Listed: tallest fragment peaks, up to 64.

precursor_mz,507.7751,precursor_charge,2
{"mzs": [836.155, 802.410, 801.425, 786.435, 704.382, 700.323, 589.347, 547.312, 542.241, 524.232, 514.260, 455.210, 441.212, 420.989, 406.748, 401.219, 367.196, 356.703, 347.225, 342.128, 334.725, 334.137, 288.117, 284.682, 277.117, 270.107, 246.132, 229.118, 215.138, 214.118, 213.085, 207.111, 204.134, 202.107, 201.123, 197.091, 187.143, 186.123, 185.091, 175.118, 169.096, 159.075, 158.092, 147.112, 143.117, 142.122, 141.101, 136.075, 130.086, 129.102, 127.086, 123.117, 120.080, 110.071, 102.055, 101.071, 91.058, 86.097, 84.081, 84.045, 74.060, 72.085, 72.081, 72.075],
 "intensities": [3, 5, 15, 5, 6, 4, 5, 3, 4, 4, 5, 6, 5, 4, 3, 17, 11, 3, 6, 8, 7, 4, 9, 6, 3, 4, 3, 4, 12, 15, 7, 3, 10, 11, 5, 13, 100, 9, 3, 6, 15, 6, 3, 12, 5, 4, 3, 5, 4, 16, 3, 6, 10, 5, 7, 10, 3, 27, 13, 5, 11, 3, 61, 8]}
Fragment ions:
147.112,y1
347.225,y3
589.347,y5
704.382,y6
801.425,y7
401.219,y7++
214.118,b2
129.102,y1-H2O
130.086,y1-NH3
197.091,b2-NH3
186.123,a2
342.128,PDE internal
455.210,PDEL internal
542.241,PDELS internal
72.081,immonium V
84.045,immonium E-H2O
84.081,immonium K-NH3
86.097,immonium L/I
102.055,immonium E
Proposed peptide: VNPDELSLK [high]
Modifications: none
Molecular formula: C44H75N11O16
Monoisotopic mass: 1013.5393 Da
Explained intensity: 41%
Stretches of unproven order: V1-N2, E5-L6, S7-L8

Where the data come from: Derived from Nitrospira moscoviensis. Protease: trypsin. Instrument used: Q Exactive.